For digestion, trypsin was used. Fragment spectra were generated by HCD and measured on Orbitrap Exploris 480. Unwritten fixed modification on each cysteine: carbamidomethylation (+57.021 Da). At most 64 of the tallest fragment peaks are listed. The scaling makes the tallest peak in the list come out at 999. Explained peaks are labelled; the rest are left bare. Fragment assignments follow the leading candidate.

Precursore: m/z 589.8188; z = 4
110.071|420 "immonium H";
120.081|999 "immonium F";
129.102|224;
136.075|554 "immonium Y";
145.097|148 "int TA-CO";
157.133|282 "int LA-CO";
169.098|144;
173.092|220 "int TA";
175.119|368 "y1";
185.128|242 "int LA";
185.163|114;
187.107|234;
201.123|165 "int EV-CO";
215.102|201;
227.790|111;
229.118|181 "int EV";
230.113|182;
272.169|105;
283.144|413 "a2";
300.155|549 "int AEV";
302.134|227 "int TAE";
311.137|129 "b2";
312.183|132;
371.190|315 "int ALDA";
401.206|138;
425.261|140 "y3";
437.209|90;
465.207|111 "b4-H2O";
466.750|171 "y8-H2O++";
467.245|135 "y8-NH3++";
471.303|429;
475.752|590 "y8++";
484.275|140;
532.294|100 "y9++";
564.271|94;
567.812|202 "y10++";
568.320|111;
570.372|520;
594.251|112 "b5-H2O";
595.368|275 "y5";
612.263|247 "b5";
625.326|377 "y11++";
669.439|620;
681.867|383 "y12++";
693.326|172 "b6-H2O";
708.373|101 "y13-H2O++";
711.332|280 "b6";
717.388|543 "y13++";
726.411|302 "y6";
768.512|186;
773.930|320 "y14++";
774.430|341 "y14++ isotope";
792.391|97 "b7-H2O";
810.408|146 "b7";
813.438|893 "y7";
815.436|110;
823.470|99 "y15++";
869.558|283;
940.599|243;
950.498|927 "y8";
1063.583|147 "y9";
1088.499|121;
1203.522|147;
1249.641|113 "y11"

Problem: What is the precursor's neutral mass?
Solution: 2355.246 Da, where the mass equals 4 times (m/z − 1.00728).

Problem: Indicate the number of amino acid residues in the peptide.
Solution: A total of 21 residues.

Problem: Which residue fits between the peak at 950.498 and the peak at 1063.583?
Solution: The difference is 113.085, which corresponds to leucine or isoleucine (L/I), residue mass 113.084.

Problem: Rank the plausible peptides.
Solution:
1. FYTAEVVLALDAIHSMGLIHR, 0.99

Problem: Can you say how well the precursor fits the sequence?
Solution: Taking 589.8175 as the calculated m/z, the error equals +2.2 ppm.

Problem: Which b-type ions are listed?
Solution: b2, b5, b6 and b7.